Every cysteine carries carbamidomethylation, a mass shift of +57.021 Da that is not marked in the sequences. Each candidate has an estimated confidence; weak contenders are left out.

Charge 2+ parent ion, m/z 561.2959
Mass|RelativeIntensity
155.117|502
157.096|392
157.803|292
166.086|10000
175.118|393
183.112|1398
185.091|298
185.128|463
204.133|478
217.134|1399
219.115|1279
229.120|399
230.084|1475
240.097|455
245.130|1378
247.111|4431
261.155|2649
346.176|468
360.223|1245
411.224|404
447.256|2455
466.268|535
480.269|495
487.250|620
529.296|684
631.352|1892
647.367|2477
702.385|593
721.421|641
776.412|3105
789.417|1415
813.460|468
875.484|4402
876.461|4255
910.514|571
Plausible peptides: {"VM[+15.9949]VESISVGGK": 0.99}
PTMs: oxidation on M2
Calculated mass: 1120.5798 Da
Precursor error: -2.3 ppm
Intensity explained: 48%
Bonds covered: 7 of 10
Order taken from the database: V1-M2, S5-I6, G10-K11
Identified fragments:
157.096	int(VG)
183.112	b2-CH4SO
204.133	y2
219.115	a2
247.111	b2
261.155	y3
346.176	b3
360.223	y4
411.224	b4-CH4SO
447.256	y5
529.296	prec-CH4SO²⁺
647.367	y7
776.412	y8
875.484	y9

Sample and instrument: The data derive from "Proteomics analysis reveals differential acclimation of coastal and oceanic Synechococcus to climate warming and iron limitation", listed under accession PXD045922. The sample: organism: Synechococcus sp; material: cells; medium: Aquil synthetic seawater. The protease used was trypsin. The instrument used was Q Exactive.